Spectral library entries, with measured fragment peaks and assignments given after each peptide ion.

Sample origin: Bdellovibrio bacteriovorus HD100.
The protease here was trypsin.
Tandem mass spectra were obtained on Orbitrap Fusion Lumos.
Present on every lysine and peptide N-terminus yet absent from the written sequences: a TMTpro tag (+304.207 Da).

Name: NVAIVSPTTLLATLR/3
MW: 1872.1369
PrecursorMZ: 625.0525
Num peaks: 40
167.055 37
171.113 34 int. VA
175.118 48 y1
187.108 38 int. VS
221.084 51
225.042 86
226.042 46
226.829 61
239.094 127
282.144 46
295.101 51
295.184 140
299.061 48
351.166 27
351.726 59
370.121 36
389.250 37 y3
413.240 30 int. PTTL
419.256 155 b1
460.286 124 y4
490.330 51 a2
493.305 39 y9^2
518.324 421 b2
561.368 50 a3
573.371 168 y5
589.361 999 b3
674.450 68 a4
686.454 112 y6
702.445 665 b4
787.501 150 y7
801.513 133 b5
870.536 38 b6-H2O
888.547 233 b6
898.534 25
967.588 41 b7-H2O
985.601 399 b7
1055.625 27
1072.633 234 y10
1171.697 78 y11
1172.703 83 y11 iso1
Probability: 0.99

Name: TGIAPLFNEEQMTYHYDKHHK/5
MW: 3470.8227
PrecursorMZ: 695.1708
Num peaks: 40
120.081 169 imm. F
183.149 132 int. PL-CO
211.143 85 int. PL
226.828 115
230.169 71
324.205 59
372.733 92
388.286 64
418.300 65
451.319 189 y1
463.282 267 b2
522.356 86
548.375 134 a3
576.366 497 b3
579.375 94 y4^2
588.378 112 y2
613.336 76
619.409 61 a4
647.404 999 b4
657.016 88
686.427 62
718.415 89 y6^2
742.387 64 y12^3
742.718 109 y12^3 iso1
785.733 99
786.948 106 y7^2
818.071 77
823.411 79 y14^3
823.746 203 y14^3 iso1
857.541 161 b6
868.488 96
872.437 88 y15^3
872.770 201 y15^3 iso1
919.498 69
942.814 61
972.559 78
1228.724 181
1230.719 189
1233.729 91
1234.731 366
Probability: 0.99

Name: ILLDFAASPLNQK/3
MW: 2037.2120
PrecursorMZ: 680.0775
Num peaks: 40
120.081 410 imm. F
183.149 145 int. PL-CO
211.143 73 int. PL
226.822 127
229.118 60 int. LD
230.170 38
305.214 87 cleaved tag
325.187 80 int. PLN
380.250 54
388.288 72
390.303 72 a1
418.298 271 b1
443.769 77 y5-NH3^2
451.319 452 y1
452.282 199 y5^2
453.784 99
489.301 44
495.798 38 y6^2
531.382 294 b2
562.350 72 y2-NH3
579.377 178 y2
581.362 39
644.465 172 b3
676.395 76 y3-NH3
693.421 368 y3
704.389 37
758.490 31
759.492 999 b4
789.479 33 y4-NH3
806.503 98 y4
817.469 44
878.565 35 a5
886.533 42 y5-NH3
903.557 209 y5
906.561 239 b5
977.596 161 b6
990.590 37 y6
1048.635 94 b7
1117.655 78 b8-H2O
1135.669 57 b8
Probability: 0.90
Other possibilities: ILLDFAASPINQK, probability 0.05

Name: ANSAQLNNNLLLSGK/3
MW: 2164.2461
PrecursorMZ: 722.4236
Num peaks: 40
226.817 140
229.093 93 int. NN
230.170 64
315.679 90
324.685 121
326.109 68
342.177 67 int. LNN
343.137 75 int. NNN
376.251 76 b1
388.715 127
422.165 60
439.191 94
445.256 91
451.319 173 y1
456.219 106 int. LNNN
490.293 119 b2
508.341 571 y2
532.340 228
558.807 104
559.305 218
577.324 200 b3
595.372 999 y3
607.808 240
616.320 314
648.363 470 b4
664.351 198
672.862 487
705.374 121
708.456 694 y4
744.396 78
748.425 83 a5
776.421 795 b5
821.540 326 y5
836.466 160
889.505 359 b6
930.462 272
1003.549 142 b7
1086.554 71
1118.587 70
1201.578 64
Probability: 0.99

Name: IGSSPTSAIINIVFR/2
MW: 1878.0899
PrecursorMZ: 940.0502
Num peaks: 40
175.118 62 y1
226.821 577
230.170 111
305.160 76 y2-NH3
305.213 108 cleaved tag
322.187 50 y2
341.217 49 int. IIN
369.158 64
390.302 184 a1
418.297 470 b1
475.318 116 b2
494.273 196
559.820 59
562.351 135 b3
621.388 83 a4
631.367 99 b4-H2O
648.379 95 y5
649.382 222 b4
729.927 53
918.038 49
925.045 49
931.042 99 prec-H2O^2
945.587 52 y8
976.578 171
1005.549 134 b8
1032.617 50 y9
1118.635 93 b9
1230.718 421 y11
1317.740 145 y12
1345.759 71 b11
1404.794 175
1461.801 730 y14
1574.879 98
1649.940 136
1700.928 62
1706.960 96
1717.946 255
1718.954 501
1721.968 807
1723.973 999
Probability: 0.99

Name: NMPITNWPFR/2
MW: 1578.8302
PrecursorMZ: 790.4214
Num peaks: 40
175.118 71 y1
226.814 82
226.830 84
230.170 55
305.215 26 cleaved tag
324.179 23
391.261 22 a1
402.213 129 y3-NH3
419.261 164 b1
426.233 28 int. PITN
431.243 23
468.277 23
522.303 44 a2
550.297 161 b2
584.321 23
588.290 35 y4-NH3
605.317 58 y4
612.312 31 int. PITNW
645.921 35
679.368 26
702.334 35 y5-NH3
702.967 24
719.359 29 y5
760.433 64 b4
779.458 31
781.910 61 prec-NH3^2
820.404 54 y6
861.480 26 b5
975.524 111 b6
1030.544 238 y8
1161.588 126
1258.602 28
1275.628 37
1350.672 111
1380.687 46
1405.689 67
1407.692 119
1418.698 152
1422.710 585
1424.717 999
Probability: 0.99